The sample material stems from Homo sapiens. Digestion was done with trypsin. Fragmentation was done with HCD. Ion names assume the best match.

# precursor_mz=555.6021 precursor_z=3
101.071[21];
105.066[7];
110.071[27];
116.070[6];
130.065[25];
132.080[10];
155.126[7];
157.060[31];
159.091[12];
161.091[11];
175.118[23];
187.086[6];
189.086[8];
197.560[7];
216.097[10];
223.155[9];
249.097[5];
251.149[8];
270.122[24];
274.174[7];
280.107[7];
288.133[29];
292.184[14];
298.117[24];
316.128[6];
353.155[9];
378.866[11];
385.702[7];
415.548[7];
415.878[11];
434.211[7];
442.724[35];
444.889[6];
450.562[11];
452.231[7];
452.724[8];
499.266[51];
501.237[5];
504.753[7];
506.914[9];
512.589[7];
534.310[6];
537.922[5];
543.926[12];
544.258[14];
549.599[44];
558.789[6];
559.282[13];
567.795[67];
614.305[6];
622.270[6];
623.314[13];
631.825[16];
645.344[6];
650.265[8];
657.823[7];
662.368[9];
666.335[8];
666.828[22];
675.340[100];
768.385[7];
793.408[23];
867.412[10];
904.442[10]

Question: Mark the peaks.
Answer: 175.118: y1 +R, 385.702: y7^2, 442.724: y8^2 +N, 499.266: y9^2 +I, 567.795: y10^2 +H, 631.825: y11^2 +Q, 675.340: y12^2 +S, 450.562: y12^3, 768.385: y13^2 +W, 512.589: y13^3, 316.128: b2 +EW, 867.412: y8-NH3, 434.211: y8-NH3^2, 558.789: y10-H2O^2, 559.282: y10-NH3^2, 623.314: y11-NH3^2, 666.335: y12-H2O^2, 666.828: y12-NH3^2, 298.117: b2-H2O, 650.265: b5-H2O, 288.133: a2, 549.599: precursor-H2O^3, 216.097: int SQ, 223.155: int HI-CO, 251.149: int HI, 353.155: int SQH, 101.071: immonium Q, 110.071: immonium H, 159.091: immonium W

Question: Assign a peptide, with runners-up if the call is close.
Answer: EWSQHINGASHSRR
Confidence: 0.99
Runners-up: none in contention